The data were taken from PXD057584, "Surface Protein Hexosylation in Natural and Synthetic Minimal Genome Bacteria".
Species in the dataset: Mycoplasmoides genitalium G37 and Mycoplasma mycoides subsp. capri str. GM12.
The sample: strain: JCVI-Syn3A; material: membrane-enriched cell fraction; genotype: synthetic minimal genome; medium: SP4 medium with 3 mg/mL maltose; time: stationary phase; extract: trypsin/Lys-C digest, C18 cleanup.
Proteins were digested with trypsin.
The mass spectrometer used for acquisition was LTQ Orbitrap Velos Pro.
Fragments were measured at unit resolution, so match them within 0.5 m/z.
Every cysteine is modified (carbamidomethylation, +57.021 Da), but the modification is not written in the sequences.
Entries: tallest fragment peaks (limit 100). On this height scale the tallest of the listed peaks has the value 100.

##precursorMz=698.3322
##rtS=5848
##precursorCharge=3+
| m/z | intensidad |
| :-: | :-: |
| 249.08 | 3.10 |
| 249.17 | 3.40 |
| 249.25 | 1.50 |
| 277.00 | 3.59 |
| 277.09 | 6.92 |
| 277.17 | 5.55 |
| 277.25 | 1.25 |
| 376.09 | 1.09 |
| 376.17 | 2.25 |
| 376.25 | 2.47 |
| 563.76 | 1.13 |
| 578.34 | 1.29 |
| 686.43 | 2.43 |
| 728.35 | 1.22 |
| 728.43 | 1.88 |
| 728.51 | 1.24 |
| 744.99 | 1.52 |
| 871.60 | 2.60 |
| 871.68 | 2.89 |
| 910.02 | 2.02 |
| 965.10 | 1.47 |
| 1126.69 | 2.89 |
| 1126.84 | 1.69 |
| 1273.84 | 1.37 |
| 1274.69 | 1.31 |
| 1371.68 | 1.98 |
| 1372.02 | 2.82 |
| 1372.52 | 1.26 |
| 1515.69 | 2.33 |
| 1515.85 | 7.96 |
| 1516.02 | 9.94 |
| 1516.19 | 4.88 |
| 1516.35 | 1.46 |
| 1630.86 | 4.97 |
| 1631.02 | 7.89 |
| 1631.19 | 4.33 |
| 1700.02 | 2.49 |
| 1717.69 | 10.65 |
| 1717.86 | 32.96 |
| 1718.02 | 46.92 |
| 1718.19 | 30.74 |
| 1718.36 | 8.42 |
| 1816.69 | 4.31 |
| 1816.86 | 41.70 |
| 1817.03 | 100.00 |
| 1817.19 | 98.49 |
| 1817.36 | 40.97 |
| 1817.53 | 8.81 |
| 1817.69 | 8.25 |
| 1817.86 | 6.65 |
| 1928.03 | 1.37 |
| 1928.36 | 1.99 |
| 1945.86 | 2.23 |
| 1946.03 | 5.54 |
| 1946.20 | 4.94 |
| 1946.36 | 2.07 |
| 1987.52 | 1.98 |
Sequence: FEVSDIEFGLDLGTEHER (fairly confident, 90%)
Modified residues: none | Calculated monoisotopic mass: 2091.9749 Da | Explained intensity: 34% | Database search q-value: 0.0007 | From protein: Asparagine--tRNA ligase (asnS, Q6MUF2) | Location: 312-329 | Neutral mass: 2091.975 Da | Residues whose order the peaks leave open: I6-E7, G9-L12, G13-R18
What each peak is: 249.17 [a(2)], 277.09 [b(2)], 376.25 [b(3)], 578.34 [b(5)], 728.43 [y(6)], 1126.69 [y(10)], 1273.84 [y(11)], 1274.69 [y(11) isotope], 1516.02 [y(13)], 1631.02 [y(14)], 1700.02 [y(15)-H2O], 1718.02 [y(15)], 1817.03 [y(16)], 1946.03 [y(17)]